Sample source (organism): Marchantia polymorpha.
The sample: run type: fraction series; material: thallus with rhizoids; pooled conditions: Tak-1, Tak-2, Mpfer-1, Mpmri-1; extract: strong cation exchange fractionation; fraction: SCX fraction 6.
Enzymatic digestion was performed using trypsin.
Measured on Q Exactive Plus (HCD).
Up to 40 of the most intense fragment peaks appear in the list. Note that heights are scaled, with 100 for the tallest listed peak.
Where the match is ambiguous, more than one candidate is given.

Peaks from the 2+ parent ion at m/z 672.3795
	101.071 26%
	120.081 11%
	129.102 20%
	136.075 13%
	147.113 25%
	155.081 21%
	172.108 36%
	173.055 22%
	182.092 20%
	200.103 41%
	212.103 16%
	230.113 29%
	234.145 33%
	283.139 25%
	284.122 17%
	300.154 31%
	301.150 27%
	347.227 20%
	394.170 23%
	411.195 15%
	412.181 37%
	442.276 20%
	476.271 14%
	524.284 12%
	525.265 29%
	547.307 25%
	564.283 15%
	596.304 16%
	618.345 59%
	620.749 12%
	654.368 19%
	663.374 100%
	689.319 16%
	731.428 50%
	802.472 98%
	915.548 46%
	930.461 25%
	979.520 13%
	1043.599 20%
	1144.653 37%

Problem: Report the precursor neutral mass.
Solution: Multiplying (m/z − 1.00728) by 2 gives a neutral mass of 1342.744 Da.

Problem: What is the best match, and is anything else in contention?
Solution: QATQLAIAAELSK
Match confidence: very high

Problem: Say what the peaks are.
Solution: 147.113 y_1; 234.145 y_2; 347.227 y_3; 476.271 y_4; 547.307 y_5; 618.345 y_6; 731.428 y_7; 802.472 y_8; 915.548 y_9; 1043.599 y_10; 1144.653 y_11; 200.103 b_2; 301.150 b_3; 129.102 y_1-18; 182.092 b_2-18; 283.139 b_3-18; 284.122 b_3-17; 411.195 b_4-18; 412.181 b_4-17; 524.284 b_5-18; 525.265 b_5-17; 596.304 b_6-17; 979.520 b_10-18; 101.071 a_1; 172.108 a_2; 663.374 p-18^2+; 212.103 internal TQ-18; 230.113 internal TQ